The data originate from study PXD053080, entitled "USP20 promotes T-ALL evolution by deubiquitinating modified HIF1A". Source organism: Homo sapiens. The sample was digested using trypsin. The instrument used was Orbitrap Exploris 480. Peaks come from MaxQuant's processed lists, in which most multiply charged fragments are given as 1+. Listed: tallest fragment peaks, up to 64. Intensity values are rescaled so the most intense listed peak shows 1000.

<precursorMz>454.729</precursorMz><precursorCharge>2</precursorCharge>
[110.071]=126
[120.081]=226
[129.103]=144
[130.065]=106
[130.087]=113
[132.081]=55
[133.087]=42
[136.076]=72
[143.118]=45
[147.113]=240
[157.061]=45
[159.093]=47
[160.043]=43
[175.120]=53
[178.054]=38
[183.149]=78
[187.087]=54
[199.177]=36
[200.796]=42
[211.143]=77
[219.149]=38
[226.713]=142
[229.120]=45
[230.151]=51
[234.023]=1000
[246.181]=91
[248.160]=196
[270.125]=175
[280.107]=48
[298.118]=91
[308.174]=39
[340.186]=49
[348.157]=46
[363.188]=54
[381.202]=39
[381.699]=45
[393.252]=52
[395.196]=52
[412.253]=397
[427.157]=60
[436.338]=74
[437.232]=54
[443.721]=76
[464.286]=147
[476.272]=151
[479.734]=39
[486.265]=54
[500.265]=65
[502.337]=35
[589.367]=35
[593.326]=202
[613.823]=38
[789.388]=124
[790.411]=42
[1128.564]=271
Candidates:
- EWEAFVK 98%
Modified residues: none | Chemical formula: C44H61N9O12 | Monoisotopic mass: 907.4440 Da | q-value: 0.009 | Protein: Ubiquitin carboxyl-terminal hydrolase 20 (USP20, Q9Y2K6) | Protein positions: 827-833 | Organism: Homo sapiens | Observed mass: 907.443 Da | Order taken from the database: E1-W2
Interpreted peaks: 147.113 (y1 +K), 246.181 (y2 +V), 393.252 (y3 +F), 464.286 (y4 +A), 593.326 (y5 +E), 129.103 (y1-18), 130.087 (y1-17), 381.202 (y6-18^2+), 298.118 (b2-18), 427.157 (b3-18), 348.157 (int EAF), 120.081 (Imm-F), 159.093 (Imm-W)